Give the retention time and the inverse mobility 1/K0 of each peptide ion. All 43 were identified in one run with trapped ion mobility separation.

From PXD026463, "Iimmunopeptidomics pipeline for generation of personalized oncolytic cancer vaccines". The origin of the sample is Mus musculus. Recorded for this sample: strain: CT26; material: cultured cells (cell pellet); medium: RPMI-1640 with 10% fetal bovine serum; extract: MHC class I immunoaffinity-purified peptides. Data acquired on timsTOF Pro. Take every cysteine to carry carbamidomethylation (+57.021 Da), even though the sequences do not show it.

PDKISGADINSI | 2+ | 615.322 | 17.6 min | 0.941
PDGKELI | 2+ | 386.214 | 16.5 min | 0.771
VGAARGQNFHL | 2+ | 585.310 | 12.3 min | 0.930
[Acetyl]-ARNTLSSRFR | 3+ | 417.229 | 11.6 min | 0.780
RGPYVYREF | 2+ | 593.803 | 13.9 min | 0.932
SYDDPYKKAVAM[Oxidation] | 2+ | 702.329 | 12.4 min | 1.003
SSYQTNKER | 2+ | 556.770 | 3.4 min | 0.907
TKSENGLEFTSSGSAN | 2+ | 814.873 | 13.9 min | 1.065
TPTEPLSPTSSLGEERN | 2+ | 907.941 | 16.9 min | 1.137
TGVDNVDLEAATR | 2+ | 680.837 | 17.4 min | 0.988
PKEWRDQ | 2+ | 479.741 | 2.8 min | 0.827
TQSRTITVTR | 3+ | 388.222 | 8.0 min | 0.781
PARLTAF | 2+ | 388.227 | 19.8 min | 0.756
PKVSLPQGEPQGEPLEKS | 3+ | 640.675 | 15.4 min | 0.890
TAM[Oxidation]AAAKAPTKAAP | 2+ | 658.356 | 9.0 min | 0.999
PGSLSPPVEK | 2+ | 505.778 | 17.2 min | 0.868
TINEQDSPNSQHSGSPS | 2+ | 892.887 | 9.6 min | 1.084
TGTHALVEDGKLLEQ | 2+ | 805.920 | 16.7 min | 1.111
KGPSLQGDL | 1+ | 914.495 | 14.0 min | 1.137
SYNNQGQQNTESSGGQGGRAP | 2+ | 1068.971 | 9.3 min | 1.192
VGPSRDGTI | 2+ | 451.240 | 10.8 min | 0.789
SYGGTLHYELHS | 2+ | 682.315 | 14.6 min | 1.012
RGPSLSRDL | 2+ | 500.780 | 11.0 min | 0.877
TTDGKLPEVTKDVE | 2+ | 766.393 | 14.3 min | 1.083
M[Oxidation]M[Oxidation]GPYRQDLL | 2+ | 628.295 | 16.5 min | 0.951
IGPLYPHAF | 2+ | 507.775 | 21.3 min | 0.907
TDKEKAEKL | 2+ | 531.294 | 13.1 min | 0.859
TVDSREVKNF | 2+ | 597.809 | 11.0 min | 0.948
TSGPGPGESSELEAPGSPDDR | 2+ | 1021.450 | 15.1 min | 1.192
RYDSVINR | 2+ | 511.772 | 15.4 min | 0.889
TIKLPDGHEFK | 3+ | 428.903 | 14.6 min | 0.799
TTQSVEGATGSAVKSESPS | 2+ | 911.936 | 12.3 min | 1.126
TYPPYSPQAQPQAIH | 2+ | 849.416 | 16.2 min | 1.104
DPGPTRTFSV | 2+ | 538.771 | 17.0 min | 0.857
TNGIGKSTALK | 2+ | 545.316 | 4.0 min | 0.902
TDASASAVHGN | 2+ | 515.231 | 1.5 min | 0.836
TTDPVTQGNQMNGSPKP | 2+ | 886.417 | 13.3 min | 1.126
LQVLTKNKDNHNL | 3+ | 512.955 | 10.4 min | 0.822
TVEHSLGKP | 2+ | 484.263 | 3.9 min | 0.838
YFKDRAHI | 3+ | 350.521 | 10.2 min | 0.728
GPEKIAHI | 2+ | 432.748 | 11.0 min | 0.808
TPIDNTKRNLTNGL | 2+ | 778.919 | 15.2 min | 1.089
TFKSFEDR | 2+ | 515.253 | 10.2 min | 0.887